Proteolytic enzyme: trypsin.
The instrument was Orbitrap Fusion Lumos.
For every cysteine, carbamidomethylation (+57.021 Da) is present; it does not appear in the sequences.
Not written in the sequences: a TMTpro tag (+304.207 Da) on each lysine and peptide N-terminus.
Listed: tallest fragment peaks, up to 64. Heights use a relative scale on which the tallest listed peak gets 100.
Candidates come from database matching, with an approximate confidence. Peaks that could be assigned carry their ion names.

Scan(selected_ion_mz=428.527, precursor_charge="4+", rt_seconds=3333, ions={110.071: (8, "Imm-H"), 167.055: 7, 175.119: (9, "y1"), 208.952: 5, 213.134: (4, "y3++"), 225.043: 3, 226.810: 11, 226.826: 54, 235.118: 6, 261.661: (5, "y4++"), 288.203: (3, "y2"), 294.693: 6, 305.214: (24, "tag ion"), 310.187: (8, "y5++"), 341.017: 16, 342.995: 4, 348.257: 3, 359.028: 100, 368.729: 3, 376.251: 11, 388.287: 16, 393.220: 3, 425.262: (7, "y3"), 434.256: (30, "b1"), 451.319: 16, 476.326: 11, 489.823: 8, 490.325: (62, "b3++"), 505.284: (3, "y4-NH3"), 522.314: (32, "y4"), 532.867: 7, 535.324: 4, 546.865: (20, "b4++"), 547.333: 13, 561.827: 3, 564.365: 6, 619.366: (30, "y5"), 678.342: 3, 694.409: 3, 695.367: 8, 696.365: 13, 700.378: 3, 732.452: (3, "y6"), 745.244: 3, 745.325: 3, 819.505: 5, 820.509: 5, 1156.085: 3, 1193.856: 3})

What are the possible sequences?
  ELKLPPHIR	almost certain, 99%

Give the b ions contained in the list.
b1, b3 and b4.